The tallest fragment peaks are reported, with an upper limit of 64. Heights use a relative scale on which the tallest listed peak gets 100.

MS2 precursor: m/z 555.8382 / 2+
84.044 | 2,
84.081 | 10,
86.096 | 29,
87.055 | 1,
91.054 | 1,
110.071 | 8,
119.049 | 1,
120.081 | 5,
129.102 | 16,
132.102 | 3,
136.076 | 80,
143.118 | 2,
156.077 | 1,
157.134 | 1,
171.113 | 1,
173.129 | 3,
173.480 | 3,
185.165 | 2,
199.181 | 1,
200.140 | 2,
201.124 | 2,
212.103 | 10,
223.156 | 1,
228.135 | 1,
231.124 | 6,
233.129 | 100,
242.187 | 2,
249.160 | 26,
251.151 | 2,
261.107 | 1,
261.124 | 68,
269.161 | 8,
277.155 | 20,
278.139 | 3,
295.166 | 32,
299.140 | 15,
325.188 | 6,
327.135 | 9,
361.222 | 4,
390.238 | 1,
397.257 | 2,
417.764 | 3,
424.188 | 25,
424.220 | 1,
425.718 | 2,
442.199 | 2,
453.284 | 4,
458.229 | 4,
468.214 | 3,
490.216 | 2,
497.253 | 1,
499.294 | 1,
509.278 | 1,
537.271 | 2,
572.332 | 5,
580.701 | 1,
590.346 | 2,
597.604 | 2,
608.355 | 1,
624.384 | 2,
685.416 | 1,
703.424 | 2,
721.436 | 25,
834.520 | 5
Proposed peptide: YLIPNIKHL
Confidence in the match: 0.99
Modifications: none | Chemical formula: C54H87N13O12 | Monoisotopic mass: 1109.6597 Da | Precursor mass error: +1.9 ppm | Intensity explained: 41% | Bond coverage: 6 of 8 | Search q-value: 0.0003 | From protein: DmX-like protein 2 (DMXL2, Q8TDJ6) | Organism: Homo sapiens
What each peak is:
| m/z | ion |
|---|---|
| 84.081 | Imm-K-NH3 |
| 86.096 | Imm-L/I |
| 87.055 | Imm-N |
| 110.071 | Imm-H |
| 132.102 | y1 |
| 136.076 | Imm-Y |
| 249.160 | a2 |
| 251.151 | y2-H2O |
| 269.161 | y2 |
| 277.155 | b2 |
| 325.188 | int IPN |
| 361.222 | y6^2 |
| 390.238 | b3 |
| 397.257 | y3 |
| 417.764 | y7^2 |
| 453.284 | int PNIK |
| 590.346 | int PNIKH |
| 624.384 | y5 |
| 721.436 | y6 |
| 834.520 | y7 |

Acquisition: Taxon: Homo sapiens. Sample conditions: run type: fraction series; strain: SK-N-MC expressing HLA-A*02:01; material: cells; health: Ewing sarcoma; treatment: interferon gamma; dose: 100 IU/mL; time: 24 h; extract: HLA class I peptides (bb7.2 immunoprecipitation); fraction: 4. There was no protease digestion in this experiment. These are HCD spectra acquired on Orbitrap Fusion.